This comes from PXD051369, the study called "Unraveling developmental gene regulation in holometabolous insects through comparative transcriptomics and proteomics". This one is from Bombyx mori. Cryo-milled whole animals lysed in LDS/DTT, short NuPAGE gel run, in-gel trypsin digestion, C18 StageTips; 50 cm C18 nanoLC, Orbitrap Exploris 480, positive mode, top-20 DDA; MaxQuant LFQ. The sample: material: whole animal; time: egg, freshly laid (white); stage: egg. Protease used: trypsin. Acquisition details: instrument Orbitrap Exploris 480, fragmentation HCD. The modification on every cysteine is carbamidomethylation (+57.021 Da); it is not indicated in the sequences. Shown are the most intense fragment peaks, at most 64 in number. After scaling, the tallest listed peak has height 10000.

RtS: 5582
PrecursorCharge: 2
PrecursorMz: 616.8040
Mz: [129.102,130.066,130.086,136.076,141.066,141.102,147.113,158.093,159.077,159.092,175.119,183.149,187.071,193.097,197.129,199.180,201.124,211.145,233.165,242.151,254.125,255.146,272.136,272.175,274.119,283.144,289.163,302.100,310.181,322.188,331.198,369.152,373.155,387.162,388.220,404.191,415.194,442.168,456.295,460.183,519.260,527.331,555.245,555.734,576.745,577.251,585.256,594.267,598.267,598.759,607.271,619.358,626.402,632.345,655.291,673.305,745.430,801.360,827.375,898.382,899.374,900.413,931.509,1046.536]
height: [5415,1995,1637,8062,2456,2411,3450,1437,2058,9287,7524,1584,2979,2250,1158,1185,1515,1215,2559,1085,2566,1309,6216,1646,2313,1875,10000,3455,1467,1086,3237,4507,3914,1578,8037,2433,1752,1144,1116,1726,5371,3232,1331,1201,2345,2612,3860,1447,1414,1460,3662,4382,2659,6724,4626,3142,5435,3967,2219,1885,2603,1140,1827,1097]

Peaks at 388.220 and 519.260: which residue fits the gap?
Taking the difference yields 131.040, in agreement with methionine (M), residue mass 131.040.

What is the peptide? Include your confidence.
ADDWLLMGPSK
Match confidence: 99%

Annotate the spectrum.
mz,ion
159.092,imm(W)
388.220,y4
632.345,y6
745.430,y7
129.102,y1-H2O
519.260,y5
373.155,int(MGPS)
302.100,b3
147.113,y1
331.198,y3
187.071,b2
827.375,b7-H2O
159.077,a2
931.509,y8
130.086,y1-NH3
1046.536,y9